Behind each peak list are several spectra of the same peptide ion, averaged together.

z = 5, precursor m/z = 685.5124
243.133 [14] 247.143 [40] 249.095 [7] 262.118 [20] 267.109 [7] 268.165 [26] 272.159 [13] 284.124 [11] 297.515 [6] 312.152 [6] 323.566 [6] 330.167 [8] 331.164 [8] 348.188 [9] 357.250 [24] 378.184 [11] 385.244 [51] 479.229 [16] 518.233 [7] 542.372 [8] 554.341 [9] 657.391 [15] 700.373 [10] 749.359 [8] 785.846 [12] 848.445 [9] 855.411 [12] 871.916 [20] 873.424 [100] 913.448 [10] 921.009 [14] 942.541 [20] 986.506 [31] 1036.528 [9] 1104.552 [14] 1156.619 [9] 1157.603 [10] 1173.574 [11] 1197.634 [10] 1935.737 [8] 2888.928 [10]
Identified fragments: 348.188 y3, 479.229 y4, 913.448 y8, 785.846 y13++, 247.143 b2, 378.184 b3, 749.359 b6, 1104.552 b9, 331.164 y3-NH3, 284.124 int. PGE
Rank 1: VFMIEEAQRPGEYMTAFEDEHGTYIMNSK [highly likely, 90%]
Modifications: none
Formula: C150H223N37O49S3
Explained intensity: 21%
Stretches of unproven order: V1-F2, I4-E6, A7-R9, P10-A16, F17-H21, G22-I25, N27-K29

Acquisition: In terms of species, the sample is from Escherichia coli. How were the ions fragmented? By HCD.